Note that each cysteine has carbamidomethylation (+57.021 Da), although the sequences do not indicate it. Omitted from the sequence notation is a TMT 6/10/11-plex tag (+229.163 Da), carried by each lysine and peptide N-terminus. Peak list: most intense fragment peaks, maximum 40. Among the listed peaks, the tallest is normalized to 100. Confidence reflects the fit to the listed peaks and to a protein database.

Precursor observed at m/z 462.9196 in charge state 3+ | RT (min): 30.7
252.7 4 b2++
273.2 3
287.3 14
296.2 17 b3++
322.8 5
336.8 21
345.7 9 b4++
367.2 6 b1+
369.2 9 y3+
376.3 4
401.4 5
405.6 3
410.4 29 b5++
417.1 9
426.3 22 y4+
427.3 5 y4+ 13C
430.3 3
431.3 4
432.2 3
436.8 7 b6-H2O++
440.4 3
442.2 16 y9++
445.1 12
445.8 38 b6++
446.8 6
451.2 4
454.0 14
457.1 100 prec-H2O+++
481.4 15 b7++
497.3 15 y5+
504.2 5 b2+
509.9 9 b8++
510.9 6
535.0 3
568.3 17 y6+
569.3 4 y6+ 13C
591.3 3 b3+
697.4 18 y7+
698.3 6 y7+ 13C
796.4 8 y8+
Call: HHSVEAAGPPR, 0.99
Precursor mass error: +0.2 ppm
Share of listed intensity explained: 75%
Bond coverage: 8 of 10
Protein match: Protein ELFN1 (ELFN1, P0C7U0)
Species: Homo sapiens
Measured neutral mass: 1385.737 Da
Order not fixed by the main ion series: P9-R11

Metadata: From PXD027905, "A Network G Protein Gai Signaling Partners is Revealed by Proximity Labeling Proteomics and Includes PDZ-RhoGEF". The sample was taken from Homo sapiens. Proteolysis was carried out with trypsin. Precursors were fragmented using CID; instrument: Orbitrap Fusion. Fragment tolerance: 0.5 m/z.